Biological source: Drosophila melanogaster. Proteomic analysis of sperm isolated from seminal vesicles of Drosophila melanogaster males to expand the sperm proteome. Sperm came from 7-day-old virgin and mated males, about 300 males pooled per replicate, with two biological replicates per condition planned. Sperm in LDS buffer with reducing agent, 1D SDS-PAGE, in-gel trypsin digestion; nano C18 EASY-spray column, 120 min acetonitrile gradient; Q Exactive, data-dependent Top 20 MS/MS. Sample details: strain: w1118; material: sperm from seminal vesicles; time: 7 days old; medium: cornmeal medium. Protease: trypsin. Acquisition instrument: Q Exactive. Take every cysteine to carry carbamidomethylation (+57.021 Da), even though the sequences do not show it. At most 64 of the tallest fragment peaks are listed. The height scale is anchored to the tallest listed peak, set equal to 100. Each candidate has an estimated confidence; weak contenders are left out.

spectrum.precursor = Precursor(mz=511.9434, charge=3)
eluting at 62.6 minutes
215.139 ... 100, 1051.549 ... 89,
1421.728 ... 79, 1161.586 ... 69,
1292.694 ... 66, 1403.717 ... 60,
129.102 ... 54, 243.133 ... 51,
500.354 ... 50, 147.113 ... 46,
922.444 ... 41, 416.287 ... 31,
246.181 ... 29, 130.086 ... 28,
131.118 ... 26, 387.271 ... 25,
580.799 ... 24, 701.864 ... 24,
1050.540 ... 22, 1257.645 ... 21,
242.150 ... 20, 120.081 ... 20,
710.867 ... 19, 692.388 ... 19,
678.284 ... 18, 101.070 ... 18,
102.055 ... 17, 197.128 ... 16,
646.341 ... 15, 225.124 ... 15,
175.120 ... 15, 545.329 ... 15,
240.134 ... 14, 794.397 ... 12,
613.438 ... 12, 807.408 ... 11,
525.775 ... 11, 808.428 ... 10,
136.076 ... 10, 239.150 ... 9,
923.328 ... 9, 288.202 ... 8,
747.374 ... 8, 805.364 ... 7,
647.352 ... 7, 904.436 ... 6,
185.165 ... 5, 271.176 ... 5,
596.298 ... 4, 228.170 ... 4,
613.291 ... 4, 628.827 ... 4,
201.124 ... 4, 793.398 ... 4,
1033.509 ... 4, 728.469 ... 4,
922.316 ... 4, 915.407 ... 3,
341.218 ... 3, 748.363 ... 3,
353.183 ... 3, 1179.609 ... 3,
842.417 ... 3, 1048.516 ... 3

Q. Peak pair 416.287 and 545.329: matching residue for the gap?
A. With a residue mass of 129.043, glutamate (E) matches the gap of 129.042.

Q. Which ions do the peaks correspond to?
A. 147.113 [y1], 246.181 [y2], 416.287 [y4], 545.329 [y5], 692.388 [y6], 922.444 [y8], 1050.540 [y9], 525.775 [y9^2], 646.341 [y11^2], 710.867 [y12^2], 243.133 [b2], 842.417 [b7], 129.102 [y1-H2O], 130.086 [y1-NH3], 228.170 [y2-H2O], 904.436 [y8-H2O], 1033.509 [y9-NH3], 1161.586 [y10-NH3], 580.799 [y10-H2O^2], 1403.717 [y12-NH3], 701.864 [y12-H2O^2], 225.124 [b2-H2O], 215.139 [a2], 242.150 [int(LQ)], 101.070 [Q immonium], 102.055 [E immonium], 120.081 [F immonium]

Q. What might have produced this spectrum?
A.
1. IELQKDDFEGLVK (prob. 0.99)